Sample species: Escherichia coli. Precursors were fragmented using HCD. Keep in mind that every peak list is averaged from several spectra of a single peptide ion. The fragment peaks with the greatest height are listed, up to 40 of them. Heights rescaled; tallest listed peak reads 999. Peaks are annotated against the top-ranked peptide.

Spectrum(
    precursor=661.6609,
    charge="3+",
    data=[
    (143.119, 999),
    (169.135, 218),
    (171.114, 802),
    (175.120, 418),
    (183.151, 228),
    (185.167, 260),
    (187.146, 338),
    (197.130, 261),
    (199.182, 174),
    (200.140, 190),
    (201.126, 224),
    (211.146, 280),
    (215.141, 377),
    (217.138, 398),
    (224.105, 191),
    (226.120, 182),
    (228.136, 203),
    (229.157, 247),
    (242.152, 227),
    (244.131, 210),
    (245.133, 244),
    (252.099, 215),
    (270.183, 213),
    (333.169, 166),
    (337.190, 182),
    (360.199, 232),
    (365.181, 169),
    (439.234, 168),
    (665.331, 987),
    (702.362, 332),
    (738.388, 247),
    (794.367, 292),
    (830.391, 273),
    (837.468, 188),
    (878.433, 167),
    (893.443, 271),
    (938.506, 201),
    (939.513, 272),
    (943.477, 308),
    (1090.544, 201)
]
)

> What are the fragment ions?
175.120  y1 +R
439.234  y3 +YT
665.331  y5 +PE
333.169  y5²⁺
794.367  y6 +E
893.443  y7 +V
171.114  b2 +IG
830.391  b7
943.477  b8 +L
1090.544  b9 +F
143.119  a2
217.138  internal ML-CO
245.133  internal ML

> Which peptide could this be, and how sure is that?
IGHYIDMLFVEPEYTR
How sure: 99%

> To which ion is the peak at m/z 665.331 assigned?
Peak m/z 665.331 -> y5: the last 5 residues (PEYTR), charge 1+.